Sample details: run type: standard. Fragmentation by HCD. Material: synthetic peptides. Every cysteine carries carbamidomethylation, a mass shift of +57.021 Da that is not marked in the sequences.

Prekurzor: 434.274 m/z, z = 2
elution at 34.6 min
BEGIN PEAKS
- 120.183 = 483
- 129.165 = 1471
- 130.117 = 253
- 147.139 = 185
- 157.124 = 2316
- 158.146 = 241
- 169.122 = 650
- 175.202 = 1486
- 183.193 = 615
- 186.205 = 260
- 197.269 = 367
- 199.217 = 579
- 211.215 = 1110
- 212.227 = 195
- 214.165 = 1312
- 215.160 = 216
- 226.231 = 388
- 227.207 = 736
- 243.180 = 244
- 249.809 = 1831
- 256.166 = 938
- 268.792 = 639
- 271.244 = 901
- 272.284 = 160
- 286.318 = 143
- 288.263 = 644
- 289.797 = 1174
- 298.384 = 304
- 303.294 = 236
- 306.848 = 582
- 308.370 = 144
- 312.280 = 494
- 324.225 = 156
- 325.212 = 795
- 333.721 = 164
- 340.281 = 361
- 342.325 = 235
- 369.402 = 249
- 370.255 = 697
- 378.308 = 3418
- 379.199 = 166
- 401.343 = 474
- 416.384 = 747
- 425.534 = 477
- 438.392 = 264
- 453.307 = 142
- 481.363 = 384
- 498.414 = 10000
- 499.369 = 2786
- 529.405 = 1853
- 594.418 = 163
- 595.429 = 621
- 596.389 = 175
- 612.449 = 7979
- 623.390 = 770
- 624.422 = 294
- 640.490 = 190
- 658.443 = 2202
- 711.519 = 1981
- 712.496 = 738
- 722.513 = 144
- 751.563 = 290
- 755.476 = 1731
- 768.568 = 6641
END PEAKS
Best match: VGVNPLLR [tentative]
Neutral mass: 866.533 Da
Annotated peaks:
BEGIN PEAKS
- 120.183 = 483 "?"
- 129.165 = 1471 "?"
- 130.117 = 253 "?"
- 147.139 = 185 "?"
- 157.124 = 2316 "?"
- 158.146 = 241 "?"
- 169.122 = 650 "?"
- 175.202 = 1486 "?"
- 183.193 = 615 "?"
- 186.205 = 260 "?"
- 197.269 = 367 "?"
- 199.217 = 579 "?"
- 211.215 = 1110 "?"
- 212.227 = 195 "?"
- 214.165 = 1312 "?"
- 215.160 = 216 "?"
- 226.231 = 388 "?"
- 227.207 = 736 "?"
- 243.180 = 244 "?"
- 249.809 = 1831 "?"
- 256.166 = 938 "b3"
- 268.792 = 639 "?"
- 271.244 = 901 "?"
- 272.284 = 160 "?"
- 286.318 = 143 "?"
- 288.263 = 644 "?"
- 289.797 = 1174 "?"
- 298.384 = 304 "?"
- 303.294 = 236 "?"
- 306.848 = 582 "?"
- 308.370 = 144 "?"
- 312.280 = 494 "?"
- 324.225 = 156 "?"
- 325.212 = 795 "?"
- 333.721 = 164 "?"
- 340.281 = 361 "?"
- 342.325 = 235 "?"
- 369.402 = 249 "?"
- 370.255 = 697 "?"
- 378.308 = 3418 "?"
- 379.199 = 166 "?"
- 401.343 = 474 "?"
- 416.384 = 747 "?"
- 425.534 = 477 "?"
- 438.392 = 264 "?"
- 453.307 = 142 "?"
- 481.363 = 384 "?"
- 498.414 = 10000 "?"
- 499.369 = 2786 "?"
- 529.405 = 1853 "?"
- 594.418 = 163 "?"
- 595.429 = 621 "?"
- 596.389 = 175 "?"
- 612.449 = 7979 "?"
- 623.390 = 770 "?"
- 624.422 = 294 "?"
- 640.490 = 190 "?"
- 658.443 = 2202 "?"
- 711.519 = 1981 "?"
- 712.496 = 738 "?"
- 722.513 = 144 "?"
- 751.563 = 290 "?"
- 755.476 = 1731 "?"
- 768.568 = 6641 "?"
END PEAKS